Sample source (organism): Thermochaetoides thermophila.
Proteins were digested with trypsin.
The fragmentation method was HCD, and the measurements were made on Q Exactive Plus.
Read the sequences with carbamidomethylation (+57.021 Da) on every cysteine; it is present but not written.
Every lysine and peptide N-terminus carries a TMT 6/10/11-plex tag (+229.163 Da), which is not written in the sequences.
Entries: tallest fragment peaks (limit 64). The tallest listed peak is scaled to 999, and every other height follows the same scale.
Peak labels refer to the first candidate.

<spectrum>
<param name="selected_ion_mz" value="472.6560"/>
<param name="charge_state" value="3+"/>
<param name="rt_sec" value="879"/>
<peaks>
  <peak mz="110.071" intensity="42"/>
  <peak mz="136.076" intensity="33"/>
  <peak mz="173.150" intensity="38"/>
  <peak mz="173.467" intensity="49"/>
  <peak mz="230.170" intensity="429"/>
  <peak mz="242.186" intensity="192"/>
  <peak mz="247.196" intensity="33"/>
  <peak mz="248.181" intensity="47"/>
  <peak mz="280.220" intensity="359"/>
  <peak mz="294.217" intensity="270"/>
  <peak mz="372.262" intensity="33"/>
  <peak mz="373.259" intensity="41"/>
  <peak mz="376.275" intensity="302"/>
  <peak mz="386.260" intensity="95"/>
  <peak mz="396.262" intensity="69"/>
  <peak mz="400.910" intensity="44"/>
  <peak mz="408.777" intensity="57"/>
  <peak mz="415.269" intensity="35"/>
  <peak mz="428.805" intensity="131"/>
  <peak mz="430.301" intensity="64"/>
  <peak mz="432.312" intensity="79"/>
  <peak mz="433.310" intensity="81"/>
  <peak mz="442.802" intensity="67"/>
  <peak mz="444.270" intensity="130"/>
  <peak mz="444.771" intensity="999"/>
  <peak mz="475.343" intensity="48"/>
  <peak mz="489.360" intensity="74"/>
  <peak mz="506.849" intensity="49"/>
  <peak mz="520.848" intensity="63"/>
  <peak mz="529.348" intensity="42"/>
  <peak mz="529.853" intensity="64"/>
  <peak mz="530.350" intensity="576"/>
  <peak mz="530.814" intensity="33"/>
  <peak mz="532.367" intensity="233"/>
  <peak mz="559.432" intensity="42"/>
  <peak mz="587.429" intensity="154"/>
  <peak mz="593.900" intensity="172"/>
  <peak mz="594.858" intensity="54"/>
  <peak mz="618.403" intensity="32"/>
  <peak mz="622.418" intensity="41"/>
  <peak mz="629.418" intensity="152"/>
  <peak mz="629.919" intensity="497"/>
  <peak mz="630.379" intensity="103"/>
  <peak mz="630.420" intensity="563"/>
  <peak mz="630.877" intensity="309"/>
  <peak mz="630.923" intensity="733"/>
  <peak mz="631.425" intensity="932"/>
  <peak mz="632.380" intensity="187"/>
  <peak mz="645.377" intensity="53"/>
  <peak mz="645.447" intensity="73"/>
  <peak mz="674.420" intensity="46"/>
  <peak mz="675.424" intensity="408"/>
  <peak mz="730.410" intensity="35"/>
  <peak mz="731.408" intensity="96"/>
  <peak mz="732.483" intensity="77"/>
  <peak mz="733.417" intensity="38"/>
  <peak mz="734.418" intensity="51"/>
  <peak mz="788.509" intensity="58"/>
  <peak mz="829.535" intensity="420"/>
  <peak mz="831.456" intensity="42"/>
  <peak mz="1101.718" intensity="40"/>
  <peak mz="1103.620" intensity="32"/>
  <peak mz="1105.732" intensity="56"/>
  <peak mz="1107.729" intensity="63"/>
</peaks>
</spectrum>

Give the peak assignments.
y1 376.275
y2 475.343
y3 532.367
y4 645.447
y5 732.483
y6 829.535
y6^2 415.269
b1 587.429
b1^2 294.217
b3^2 386.260
b4^2 442.802
b6^2 520.848
a1 559.432
tag ion 230.170

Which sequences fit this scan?
1) KPSLGVK (near certain, 99%)

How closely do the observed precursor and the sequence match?
Referenced to the computed m/z of 472.6566, the error is -1.3 ppm.

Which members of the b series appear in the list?
b1, b3, b4 and b6.

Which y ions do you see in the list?
y1, y2, y3, y4, y5 and y6.

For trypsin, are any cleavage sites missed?
Missed cleavages: none.